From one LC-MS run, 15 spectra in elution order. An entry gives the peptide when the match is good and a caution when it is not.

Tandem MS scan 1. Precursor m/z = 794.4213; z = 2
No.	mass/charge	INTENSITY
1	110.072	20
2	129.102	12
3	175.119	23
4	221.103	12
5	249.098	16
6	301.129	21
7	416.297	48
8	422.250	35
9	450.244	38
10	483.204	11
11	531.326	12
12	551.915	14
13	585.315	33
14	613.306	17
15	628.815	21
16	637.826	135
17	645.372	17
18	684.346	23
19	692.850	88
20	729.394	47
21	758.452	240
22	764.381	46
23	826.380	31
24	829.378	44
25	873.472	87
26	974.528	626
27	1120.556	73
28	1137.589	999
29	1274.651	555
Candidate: ALQHYTDLNDIKR isolated at M+1
Confidence: 0.99
Other possibilities: none close
Matched intensity: 94%
Cleavages seen: 9 of 12
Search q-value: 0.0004
Source protein: Clathrin heavy chain (PPAR00522_LOCUS12783, A0A7S0V4E8)
Neutral mass: 1586.828 Da (M+1 peak)
Stretches of unproven order: A1-Q3, I11-K12
Fragment assignments:
110.072: imm. H
175.119: y1
301.129: HY internal
416.297: y3
422.250: a4
450.244: b4
531.326: y4
585.315: a5
613.306: b5
628.815: y10-H2O++
637.826: y10++
645.372: y5
692.850: y11-H2O++
758.452: y6
829.378: b7
873.472: y7
974.528: y8
1120.556: y9-NH3
1137.589: y9
1274.651: y10

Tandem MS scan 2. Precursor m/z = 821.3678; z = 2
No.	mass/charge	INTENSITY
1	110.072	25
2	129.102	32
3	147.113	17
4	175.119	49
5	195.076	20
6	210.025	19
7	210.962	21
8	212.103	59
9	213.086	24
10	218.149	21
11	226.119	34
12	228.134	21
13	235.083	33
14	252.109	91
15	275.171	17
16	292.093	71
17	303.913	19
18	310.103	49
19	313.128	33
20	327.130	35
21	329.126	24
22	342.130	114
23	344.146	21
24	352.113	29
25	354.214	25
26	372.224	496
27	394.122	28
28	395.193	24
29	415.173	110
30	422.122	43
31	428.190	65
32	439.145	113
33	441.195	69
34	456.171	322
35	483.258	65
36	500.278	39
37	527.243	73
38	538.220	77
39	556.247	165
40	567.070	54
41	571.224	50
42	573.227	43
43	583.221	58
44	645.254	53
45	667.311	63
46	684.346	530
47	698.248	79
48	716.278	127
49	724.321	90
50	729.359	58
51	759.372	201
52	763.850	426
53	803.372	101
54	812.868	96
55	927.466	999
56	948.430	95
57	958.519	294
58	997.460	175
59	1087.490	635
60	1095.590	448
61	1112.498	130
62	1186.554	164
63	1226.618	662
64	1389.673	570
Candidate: NPDEVC[+57.0215]PAGW[+15.9949]QPGAK
Confidence: 0.75
Other possibilities: none close
Neutral mass: 1640.721 Da
Fragment assignments:
129.102: y1-H2O
147.113: y1
195.076: b2-NH3
212.103: b2
218.149: y2
226.119: PAG internal
275.171: y3
310.103: b3-NH3
327.130: b3
329.126: C[+57.0215]PA internal
342.130: PDE internal
344.146: DEV internal
354.214: y4-H2O
372.224: y4
428.190: W[+15.9949]QP internal
439.145: b4-NH3
441.195: PDEV internal
456.171: b4
483.258: y5-NH3
500.278: y5
538.220: b5-NH3
556.247: PAGW[+15.9949]Q internal
698.248: b6-NH3
759.372: y7
927.466: y9
1087.490: y10
1186.554: y11

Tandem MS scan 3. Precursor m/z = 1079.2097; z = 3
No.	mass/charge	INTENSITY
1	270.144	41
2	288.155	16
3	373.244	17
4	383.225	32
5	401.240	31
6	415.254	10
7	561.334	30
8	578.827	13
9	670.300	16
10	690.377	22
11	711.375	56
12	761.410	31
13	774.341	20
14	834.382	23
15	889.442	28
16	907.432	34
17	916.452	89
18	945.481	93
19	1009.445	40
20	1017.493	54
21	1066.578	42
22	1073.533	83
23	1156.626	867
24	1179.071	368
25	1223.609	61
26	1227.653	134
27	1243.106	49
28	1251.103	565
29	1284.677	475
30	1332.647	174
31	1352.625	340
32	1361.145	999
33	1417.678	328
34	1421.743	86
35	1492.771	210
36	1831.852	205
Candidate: VSTLIGYGSPNKADSHDAHGAPLGQAEATLTR isolated at M+1
Confidence: 0.99
Other possibilities: none close
Matched intensity: 89%
Cleavages seen: 16 of 31
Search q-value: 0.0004
Source protein: Transketolase (PPAR00522_LOCUS13317, A0A7S0V5K1)
Neutral mass: 3234.607 Da (M+1 peak)
Stretches of unproven order: V1-T3, G8-S9, P10-N11, K12-D14, S15-D17, P22-Q25, A28-R32
Fragment assignments:
270.144: b3-H2O
288.155: b3
373.244: a4
383.225: b4-H2O
401.240: b4
415.254: STLI internal
561.334: y5
578.827: y11++
690.377: y6
711.375: y14++
761.410: y7
907.432: b18++
916.452: y18++
1073.533: y21++
1156.626: y11
1179.071: y23++
1227.653: y12
1251.103: y25++
1284.677: y13
1332.647: y26++
1352.625: y27-NH3++
1361.145: y27++
1417.678: y28++
1421.743: y14
1492.771: y15

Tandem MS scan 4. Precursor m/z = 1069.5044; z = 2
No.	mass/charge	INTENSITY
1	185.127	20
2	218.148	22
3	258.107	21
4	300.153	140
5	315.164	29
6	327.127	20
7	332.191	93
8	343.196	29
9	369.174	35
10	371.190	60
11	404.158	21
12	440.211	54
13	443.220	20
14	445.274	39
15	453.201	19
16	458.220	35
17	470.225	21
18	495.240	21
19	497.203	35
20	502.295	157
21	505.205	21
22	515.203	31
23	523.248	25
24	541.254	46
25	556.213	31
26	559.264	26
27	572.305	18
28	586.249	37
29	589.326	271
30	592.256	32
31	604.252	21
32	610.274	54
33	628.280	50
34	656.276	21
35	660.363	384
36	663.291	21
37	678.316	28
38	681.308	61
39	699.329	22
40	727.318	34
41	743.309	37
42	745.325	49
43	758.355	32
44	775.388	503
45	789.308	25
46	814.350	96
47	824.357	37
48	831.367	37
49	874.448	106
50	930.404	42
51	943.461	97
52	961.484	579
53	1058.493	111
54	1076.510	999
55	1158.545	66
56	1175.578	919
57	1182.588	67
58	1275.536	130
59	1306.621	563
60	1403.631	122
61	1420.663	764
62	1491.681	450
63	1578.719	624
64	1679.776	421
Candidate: LADASTSANMVDSVDASGLNAK isolated at M+1
Confidence: 0.99
Other possibilities: none close
Matched intensity: 82%
Cleavages seen: 18 of 21
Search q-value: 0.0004
Source protein: Uncharacterized protein (PPAR00522_LOCUS17100, A0A7S0YMV7)
Neutral mass: 2136.994 Da (M+1 peak)
Stretches of unproven order: L1-A2, S7-A8, A21-K22
Fragment assignments:
185.127: b2
218.148: y2
258.107: ADA internal
300.153: b3
315.164: y3-NH3
332.191: y3
343.196: a4
371.190: b4
404.158: SANM internal
440.211: b5-H2O
445.274: y4
458.220: b5
502.295: y5
541.254: b6-H2O
559.264: b6
572.305: y6-NH3
589.326: y6
660.363: y7
699.329: b8-H2O
758.355: y8-NH3
775.388: y8
814.350: b9-NH3
874.448: y9
961.484: y10
1058.493: y11-H2O
1076.510: y11
1158.545: y12-NH3
1175.578: y12
1306.621: y13
1403.631: y14-NH3
1420.663: y14
1578.719: y16
1679.776: y17

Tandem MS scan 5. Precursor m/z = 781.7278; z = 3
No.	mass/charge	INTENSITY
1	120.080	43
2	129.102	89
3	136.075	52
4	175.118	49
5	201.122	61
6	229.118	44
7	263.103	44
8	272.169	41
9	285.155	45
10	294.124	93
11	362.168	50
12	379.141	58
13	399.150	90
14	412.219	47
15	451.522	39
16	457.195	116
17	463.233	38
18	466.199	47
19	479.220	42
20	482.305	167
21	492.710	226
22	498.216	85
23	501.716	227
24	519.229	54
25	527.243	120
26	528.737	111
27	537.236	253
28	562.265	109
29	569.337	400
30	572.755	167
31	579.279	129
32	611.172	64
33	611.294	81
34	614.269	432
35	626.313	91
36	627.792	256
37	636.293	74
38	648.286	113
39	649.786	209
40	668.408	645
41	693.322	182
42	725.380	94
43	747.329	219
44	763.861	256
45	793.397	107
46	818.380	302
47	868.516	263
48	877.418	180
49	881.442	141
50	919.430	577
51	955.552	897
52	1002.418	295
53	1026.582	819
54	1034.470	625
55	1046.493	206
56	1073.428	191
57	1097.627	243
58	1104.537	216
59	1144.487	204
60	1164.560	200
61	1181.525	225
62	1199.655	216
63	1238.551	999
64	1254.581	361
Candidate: M[+15.9949]DRPSSGPSAAATAASSIVSPLPR isolated at M+1
Confidence: 0.95
Other possibilities: none close
Matched intensity: 45%
Cleavages seen: 13 of 23
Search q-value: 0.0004
Source protein: S1 motif domain-containing protein (PPAR00522_LOCUS8998, A0A7S0YEY3)
Neutral mass: 2342.162 Da (M+1 peak)
Stretches of unproven order: M1-S9, S17-I18, P21-L22
Fragment assignments:
175.118: y1
201.122: SI internal
272.169: y2
457.195: b9-H2O++
466.199: b9++
482.305: y4
492.710: b10-H2O++
498.216: b4-H2O
501.716: b10++
537.236: b11++
569.337: y5
572.755: b12++
614.269: b13-H2O++
649.786: b14-H2O++
668.408: y6
868.516: y8
955.552: y9
1002.418: b10
1026.582: y10
1097.627: y11
1144.487: b12

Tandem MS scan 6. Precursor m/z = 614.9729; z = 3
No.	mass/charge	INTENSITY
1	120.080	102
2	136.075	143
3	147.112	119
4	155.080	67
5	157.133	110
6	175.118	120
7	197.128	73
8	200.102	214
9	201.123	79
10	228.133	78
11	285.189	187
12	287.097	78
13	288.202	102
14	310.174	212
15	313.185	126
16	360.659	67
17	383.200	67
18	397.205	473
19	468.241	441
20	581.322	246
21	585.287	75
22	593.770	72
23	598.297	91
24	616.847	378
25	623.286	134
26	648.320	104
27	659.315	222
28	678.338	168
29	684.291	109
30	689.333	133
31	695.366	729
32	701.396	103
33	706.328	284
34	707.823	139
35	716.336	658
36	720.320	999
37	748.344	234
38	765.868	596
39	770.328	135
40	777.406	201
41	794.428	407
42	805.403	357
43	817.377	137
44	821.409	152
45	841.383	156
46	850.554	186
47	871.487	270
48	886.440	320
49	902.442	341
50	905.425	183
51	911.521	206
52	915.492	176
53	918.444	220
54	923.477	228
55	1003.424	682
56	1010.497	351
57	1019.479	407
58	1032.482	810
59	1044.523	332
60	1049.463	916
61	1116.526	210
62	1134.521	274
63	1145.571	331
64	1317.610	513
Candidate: AGAIVNGDISEVNLASYK with a sodium ion in place of a proton (+21.982 Da) (unlocalised)
Confidence: 0.90
Other possibilities: none close
Source protein: Peroxiredoxin (PPAR00522_LOCUS22015, A0A7S0YR55)
Neutral mass: 1841.897 Da
Fragment assignments:
136.075: imm. Y
147.112: y1
200.102: b3
201.123: IS internal
228.133: NL internal
285.189: a4
310.174: y2
313.185: b4
397.205: y3
468.241: y4
581.322: y5
659.315: y12++
678.338: y6-NH3
695.366: y6
707.823: y13-NH3++
716.336: y13++
720.320: b8
765.868: y14++
777.406: y7-NH3
794.428: y7
886.440: y17++
923.477: y8
1010.497: y9
1317.610: y12

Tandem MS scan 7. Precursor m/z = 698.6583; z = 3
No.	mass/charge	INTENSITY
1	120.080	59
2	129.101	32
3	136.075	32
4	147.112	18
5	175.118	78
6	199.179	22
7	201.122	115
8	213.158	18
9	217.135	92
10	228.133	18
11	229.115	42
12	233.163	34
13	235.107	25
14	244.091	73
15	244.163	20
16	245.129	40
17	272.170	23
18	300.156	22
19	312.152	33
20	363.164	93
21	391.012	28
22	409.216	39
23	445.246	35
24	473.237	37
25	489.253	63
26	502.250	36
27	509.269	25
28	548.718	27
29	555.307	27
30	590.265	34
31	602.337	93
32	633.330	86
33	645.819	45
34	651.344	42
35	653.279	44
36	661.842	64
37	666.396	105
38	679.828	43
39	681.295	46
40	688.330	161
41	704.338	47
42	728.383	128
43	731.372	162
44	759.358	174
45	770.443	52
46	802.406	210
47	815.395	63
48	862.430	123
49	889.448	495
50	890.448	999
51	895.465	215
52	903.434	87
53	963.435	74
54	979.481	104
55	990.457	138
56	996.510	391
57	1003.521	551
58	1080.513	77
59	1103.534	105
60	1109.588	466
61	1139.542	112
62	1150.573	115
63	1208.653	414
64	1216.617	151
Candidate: EVTC[+57.0215]C[+57.0215]QVLISHLEDAYR isolated at M+1
Confidence: 0.85
Other possibilities: none close
Matched intensity: 14%
Cleavages seen: 9 of 16
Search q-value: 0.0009
Source protein: pyruvate decarboxylase (PPAR00522_LOCUS7740, A0A7S0YE52)
Neutral mass: 2092.953 Da (M+1 peak)
Stretches of unproven order: E1-V2, T3-C4, C5-V7, H11-L12, E13-D14, A15-Y16
Fragment assignments:
136.075: imm. Y
175.118: y1
201.122: a2
229.115: b2
312.152: b3-H2O
409.216: y3
653.279: y5
802.406: y13++
903.434: y7
990.457: b8
1103.534: b9
1216.617: y10

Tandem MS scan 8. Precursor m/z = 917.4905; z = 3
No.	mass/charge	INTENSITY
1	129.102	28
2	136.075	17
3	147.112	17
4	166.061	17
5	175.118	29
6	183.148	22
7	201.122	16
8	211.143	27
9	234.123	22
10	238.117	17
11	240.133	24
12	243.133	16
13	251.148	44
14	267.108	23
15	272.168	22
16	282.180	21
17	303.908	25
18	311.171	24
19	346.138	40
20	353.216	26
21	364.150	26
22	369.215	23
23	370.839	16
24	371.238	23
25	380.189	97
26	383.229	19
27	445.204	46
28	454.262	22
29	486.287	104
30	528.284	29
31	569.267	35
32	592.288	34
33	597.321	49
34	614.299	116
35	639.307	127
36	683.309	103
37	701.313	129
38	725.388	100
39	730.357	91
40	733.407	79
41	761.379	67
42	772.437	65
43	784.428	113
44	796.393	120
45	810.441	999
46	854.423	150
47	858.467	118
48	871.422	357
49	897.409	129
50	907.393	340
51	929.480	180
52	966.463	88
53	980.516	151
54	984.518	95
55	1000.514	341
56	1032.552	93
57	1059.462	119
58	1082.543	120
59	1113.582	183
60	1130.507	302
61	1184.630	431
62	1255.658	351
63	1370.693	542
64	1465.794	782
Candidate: IHEYASIGLAGATPIAALAAKDEPLEK isolated at M+1
Confidence: 0.99
Other possibilities: none close
Matched intensity: 62%
Cleavages seen: 16 of 26
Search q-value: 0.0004
Source protein: Succinate dehydrogenase [ubiquinone] cytochrome b small subunit (PPAR00522_LOCUS734, A0A7S0UJ94)
Neutral mass: 2749.450 Da (M+1 peak)
Stretches of unproven order: I1-H2, Y4-A5, I7-G8, G11-T13, P14-I15, A17-L18, D22-E23, P24-E26
Fragment assignments:
129.102: y1-H2O
136.075: imm. Y
147.112: y1
183.148: PI-CO internal
201.122: SI internal
211.143: PI internal
243.133: LE internal
251.148: b2
267.108: HE internal
282.180: PIA internal
346.138: EYA-H2O internal
353.216: PIAA internal
364.150: EYA internal
380.189: b3
383.229: ATPI internal
486.287: y4
528.284: b10++
597.321: y5-H2O
614.299: b5
683.309: b6-H2O
701.313: b6
730.357: y6
733.407: y14++
796.393: b7-H2O
810.441: y16-H2O++
858.467: y7
871.422: b8
929.480: y8
984.518: b9
1000.514: y9
1184.630: y11
1255.658: y12
1465.794: y14

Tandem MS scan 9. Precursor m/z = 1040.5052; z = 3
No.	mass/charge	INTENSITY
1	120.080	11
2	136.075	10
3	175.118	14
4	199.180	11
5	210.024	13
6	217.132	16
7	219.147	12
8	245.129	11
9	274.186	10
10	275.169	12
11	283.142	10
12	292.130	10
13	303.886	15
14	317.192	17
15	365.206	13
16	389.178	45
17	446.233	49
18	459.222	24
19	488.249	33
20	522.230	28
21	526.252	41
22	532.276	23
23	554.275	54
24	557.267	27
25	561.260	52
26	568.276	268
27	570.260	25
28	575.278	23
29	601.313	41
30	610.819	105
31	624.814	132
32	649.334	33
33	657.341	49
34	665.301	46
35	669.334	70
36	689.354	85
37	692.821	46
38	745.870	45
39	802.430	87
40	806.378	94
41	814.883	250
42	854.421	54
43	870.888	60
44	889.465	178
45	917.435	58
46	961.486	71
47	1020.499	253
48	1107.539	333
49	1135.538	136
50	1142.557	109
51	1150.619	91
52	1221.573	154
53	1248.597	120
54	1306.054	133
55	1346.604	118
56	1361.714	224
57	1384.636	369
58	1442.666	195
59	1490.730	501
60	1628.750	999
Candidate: VFEGVHLSHEIIEPFYNSMSIKDEAAR isolated at M+1
Confidence: 0.99
Other possibilities: none close
Matched intensity: 75%
Cleavages seen: 17 of 26
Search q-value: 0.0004
Source protein: Glutathione S-transferase (PPAR00522_LOCUS2327, A0A7S0ULC7)
Neutral mass: 3118.494 Da (M+1 peak)
Stretches of unproven order: V1-V5, L7-E10, P14-F15
Fragment assignments:
120.080: imm. F
136.075: imm. Y
175.118: y1
217.132: PF-CO internal
219.147: a2
245.129: PF internal
317.192: y3
446.233: y4
522.230: PFYN internal
532.276: b5
554.275: y10++
561.260: y5
568.276: b10++
624.814: b11++
669.334: b6
689.354: y6
692.821: y12++
745.870: b13++
802.430: y7
806.378: y14-NH3++
814.883: y14++
870.888: y15-NH3++
889.465: y8
1020.499: y9
1107.539: y10
1135.538: b10
1221.573: y11
1361.714: b12
1384.636: y12
1490.730: b13
1628.750: y14

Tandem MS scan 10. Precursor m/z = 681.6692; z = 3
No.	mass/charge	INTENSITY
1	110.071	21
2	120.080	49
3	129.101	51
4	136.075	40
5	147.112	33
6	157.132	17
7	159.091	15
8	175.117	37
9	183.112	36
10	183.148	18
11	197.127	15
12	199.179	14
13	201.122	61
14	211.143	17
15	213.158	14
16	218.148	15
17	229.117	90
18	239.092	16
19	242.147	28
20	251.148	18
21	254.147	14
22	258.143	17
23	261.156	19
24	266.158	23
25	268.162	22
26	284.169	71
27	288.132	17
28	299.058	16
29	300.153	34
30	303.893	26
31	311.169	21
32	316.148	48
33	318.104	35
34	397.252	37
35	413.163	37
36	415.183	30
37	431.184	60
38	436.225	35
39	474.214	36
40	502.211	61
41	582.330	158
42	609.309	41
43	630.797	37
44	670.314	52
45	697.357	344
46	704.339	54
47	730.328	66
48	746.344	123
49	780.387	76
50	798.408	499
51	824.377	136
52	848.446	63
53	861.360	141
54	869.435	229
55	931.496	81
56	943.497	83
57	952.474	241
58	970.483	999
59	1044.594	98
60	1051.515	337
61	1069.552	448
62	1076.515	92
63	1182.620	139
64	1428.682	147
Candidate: LDSDLADMLVTATN[+0.9840]GQLHK
Confidence: 0.98
Other possibilities: none close
Matched intensity: 64%
Cleavages seen: 13 of 18
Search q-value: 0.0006
Source protein: phosphoribosylamine--glycine ligase (PPAR00522_LOCUS16415, A0A7S0VGP5)
Neutral mass: 2041.986 Da
Stretches of unproven order: L1-D2, D4-D7, G15-Q16
Fragment assignments:
110.071: imm. H
129.101: y1-H2O
147.112: y1
201.122: a2
213.158: LV internal
229.117: b2
242.147: QL internal
251.148: LH internal
266.158: y2-H2O
284.169: y2
300.153: DLA internal
316.148: b3
397.252: y3
413.163: b4-H2O
436.225: GQLH internal
582.330: y5
697.357: y6
730.328: b7
780.387: y7-H2O
798.408: y7
861.360: b8
869.435: y8
952.474: y9-H2O
970.483: y9
1069.552: y10

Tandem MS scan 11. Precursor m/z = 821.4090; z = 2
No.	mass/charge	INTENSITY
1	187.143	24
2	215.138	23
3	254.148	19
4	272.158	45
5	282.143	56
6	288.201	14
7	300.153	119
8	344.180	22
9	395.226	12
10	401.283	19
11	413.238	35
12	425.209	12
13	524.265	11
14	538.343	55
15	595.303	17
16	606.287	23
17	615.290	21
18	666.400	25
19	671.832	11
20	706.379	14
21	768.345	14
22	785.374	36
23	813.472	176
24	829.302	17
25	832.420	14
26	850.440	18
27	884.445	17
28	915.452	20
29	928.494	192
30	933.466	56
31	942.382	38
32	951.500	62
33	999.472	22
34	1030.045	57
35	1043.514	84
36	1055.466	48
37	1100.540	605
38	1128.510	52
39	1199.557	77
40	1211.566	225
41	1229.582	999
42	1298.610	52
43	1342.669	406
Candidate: TLEVAEDVW[+3.9949]AETFK
Confidence: 0.75
Other possibilities: none close
Neutral mass: 1640.803 Da
Fragment assignments:
187.143: a2
215.138: b2
282.143: EVA-H2O internal
300.153: EVA internal
344.180: b3
395.226: y3
413.238: LEVA internal
524.265: y4
595.303: y5
768.345: y6-NH3
785.374: y6
884.445: y7
999.472: y8
1128.510: y9
1199.557: y10
1298.610: y11

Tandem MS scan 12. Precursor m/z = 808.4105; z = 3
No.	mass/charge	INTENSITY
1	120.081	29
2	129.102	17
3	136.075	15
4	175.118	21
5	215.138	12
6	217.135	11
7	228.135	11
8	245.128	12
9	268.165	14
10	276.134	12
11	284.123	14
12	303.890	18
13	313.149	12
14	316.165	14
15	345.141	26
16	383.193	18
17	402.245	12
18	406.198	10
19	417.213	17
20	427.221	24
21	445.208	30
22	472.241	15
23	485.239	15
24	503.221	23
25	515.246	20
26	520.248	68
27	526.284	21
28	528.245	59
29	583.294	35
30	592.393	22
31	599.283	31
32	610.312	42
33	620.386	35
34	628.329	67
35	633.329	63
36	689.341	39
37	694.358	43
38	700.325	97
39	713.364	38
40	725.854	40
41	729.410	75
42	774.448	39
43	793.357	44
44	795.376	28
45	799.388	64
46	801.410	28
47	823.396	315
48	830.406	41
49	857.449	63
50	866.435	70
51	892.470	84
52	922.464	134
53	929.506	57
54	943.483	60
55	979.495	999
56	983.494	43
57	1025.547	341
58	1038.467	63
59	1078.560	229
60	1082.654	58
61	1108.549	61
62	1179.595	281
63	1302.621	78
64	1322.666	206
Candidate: VATENIPFAETATVGVW[+3.9949]INSGSR
Confidence: 0.90
Other possibilities: none close
Matched intensity: 54%
Cleavages seen: 12 of 22
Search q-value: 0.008
Source protein: mitochondrial processing peptidase (PPAR00522_LOCUS13793, A0A7S0V6E6)
Neutral mass: 2422.210 Da
Stretches of unproven order: V1-N5, P7-A9, E10-A12, S20-S22
Fragment assignments:
120.081: imm. F
175.118: y1
228.135: NI internal
245.128: y2-NH3
316.165: PFA internal
345.141: TEN internal
383.193: b4-H2O
406.198: y4
445.208: PFAE internal
503.221: y5-NH3
515.246: b5
520.248: y5
610.312: b6-H2O
628.329: b6
633.329: y6
823.396: y7
922.464: y8
943.483: b9
979.495: y9
1078.560: y10
1179.595: y11

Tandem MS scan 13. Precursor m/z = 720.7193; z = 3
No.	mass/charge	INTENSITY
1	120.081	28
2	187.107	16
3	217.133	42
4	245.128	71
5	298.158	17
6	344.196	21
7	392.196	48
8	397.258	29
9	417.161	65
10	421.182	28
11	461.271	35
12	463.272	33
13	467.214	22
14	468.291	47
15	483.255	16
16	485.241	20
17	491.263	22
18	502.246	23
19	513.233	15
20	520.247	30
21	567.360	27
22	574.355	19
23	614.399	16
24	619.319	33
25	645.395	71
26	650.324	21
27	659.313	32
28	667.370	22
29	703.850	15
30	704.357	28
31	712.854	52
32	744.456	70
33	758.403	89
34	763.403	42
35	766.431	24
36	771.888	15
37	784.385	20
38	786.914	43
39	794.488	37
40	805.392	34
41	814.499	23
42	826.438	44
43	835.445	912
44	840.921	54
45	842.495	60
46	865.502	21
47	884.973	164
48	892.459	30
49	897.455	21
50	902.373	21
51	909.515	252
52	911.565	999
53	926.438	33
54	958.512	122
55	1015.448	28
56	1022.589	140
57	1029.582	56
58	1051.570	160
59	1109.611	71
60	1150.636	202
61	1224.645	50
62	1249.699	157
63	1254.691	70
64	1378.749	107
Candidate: FPFVPGHEVVGEVVAIGASVK with a sodium ion in place of a proton (+21.982 Da) (unlocalised)
Confidence: 0.90
Other possibilities: none close
Source protein: Enoyl reductase (ER) domain-containing protein (PPAR00522_LOCUS15430, A0A7S0VAU5)
Neutral mass: 2159.136 Da
Fragment assignments:
120.081: imm. F
187.107: SV internal
217.133: a2
245.128: b2
344.196: PFV internal
392.196: b3
421.182: PGHE internal
461.271: y5
491.263: b4
520.247: PGHEV internal
574.355: y6
619.319: PGHEVV internal
645.395: y7
659.313: b12++
744.456: y8
758.403: y15++
786.914: y16++
826.438: y17-H2O++
835.445: y17++
884.973: y18++
958.512: y19++
1051.570: y11
1150.636: y12
1249.699: y13
1378.749: y14

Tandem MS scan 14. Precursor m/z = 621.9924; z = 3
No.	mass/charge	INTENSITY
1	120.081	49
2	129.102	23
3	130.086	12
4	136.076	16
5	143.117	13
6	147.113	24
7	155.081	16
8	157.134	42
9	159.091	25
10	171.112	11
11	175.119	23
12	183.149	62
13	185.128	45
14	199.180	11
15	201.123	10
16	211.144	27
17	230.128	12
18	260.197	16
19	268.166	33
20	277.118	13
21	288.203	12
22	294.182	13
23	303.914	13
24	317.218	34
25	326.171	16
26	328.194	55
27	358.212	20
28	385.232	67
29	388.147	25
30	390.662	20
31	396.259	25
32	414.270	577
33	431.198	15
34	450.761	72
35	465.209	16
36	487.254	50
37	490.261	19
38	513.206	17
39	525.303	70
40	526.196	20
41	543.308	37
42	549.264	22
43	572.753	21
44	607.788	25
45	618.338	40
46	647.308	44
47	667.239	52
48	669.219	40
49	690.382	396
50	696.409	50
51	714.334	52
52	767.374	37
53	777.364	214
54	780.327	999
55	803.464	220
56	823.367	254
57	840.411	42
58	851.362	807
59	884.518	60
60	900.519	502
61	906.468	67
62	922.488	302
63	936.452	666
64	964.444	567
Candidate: IAAWNSDALPIFEPGLK with a sodium ion in place of a proton (+21.982 Da) (unlocalised)
Confidence: 0.90
Other possibilities: none close
Source protein: UDP-glucose 6-dehydrogenase (PPAR00522_LOCUS13861, A0A7S0YIZ8)
Neutral mass: 1862.955 Da
Fragment assignments:
120.081: imm. F
129.102: y1-H2O
130.086: y1-NH3
143.117: GL-CO internal
147.113: y1
155.081: PG internal
157.134: a2
159.091: imm. W
171.112: GL internal
183.149: LP-CO internal
185.128: b2
211.144: LP internal
260.197: y2
268.166: PGL internal
277.118: FE internal
317.218: y3
358.212: PIF internal
396.259: y4-H2O
414.270: y4
450.761: y8++
487.254: PIFE internal
525.303: y5-H2O
543.308: y5
690.382: y6
780.327: b7
803.464: y7
823.367: a8
851.362: b8
900.519: y8
936.452: a9
964.444: b9

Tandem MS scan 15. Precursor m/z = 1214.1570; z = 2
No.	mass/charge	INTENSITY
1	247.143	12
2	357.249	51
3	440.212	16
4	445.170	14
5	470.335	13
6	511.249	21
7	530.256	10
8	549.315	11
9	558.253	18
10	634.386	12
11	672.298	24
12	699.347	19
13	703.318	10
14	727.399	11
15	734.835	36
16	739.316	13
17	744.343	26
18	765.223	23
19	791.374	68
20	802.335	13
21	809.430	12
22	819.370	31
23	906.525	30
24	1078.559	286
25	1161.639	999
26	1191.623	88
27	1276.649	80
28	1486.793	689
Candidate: QSLQAELGLPIDPSAPLFGFIGR isolated at M+1
Confidence: 0.60
Other possibilities: none close
Neutral mass: 2426.299 Da (M+1 peak)
Fragment assignments:
440.212: b4-NH3
511.249: b5-NH3
549.315: y5
809.430: b8-H2O
906.525: y8
1161.639: y11
1276.649: y12
1486.793: y14

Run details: Sample: Polytomella sp. SAG 198.80. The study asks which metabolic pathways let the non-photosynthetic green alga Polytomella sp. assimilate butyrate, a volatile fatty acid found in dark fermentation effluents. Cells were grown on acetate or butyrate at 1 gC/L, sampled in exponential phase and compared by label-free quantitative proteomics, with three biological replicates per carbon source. Experimental condition: strain: SAG 198.80; material: cells; medium: HAP medium with acetate (1 gC/L); time: exponential growth phase. The proteins had been digested by trypsin. Instrument of acquisition: Q Exactive HF.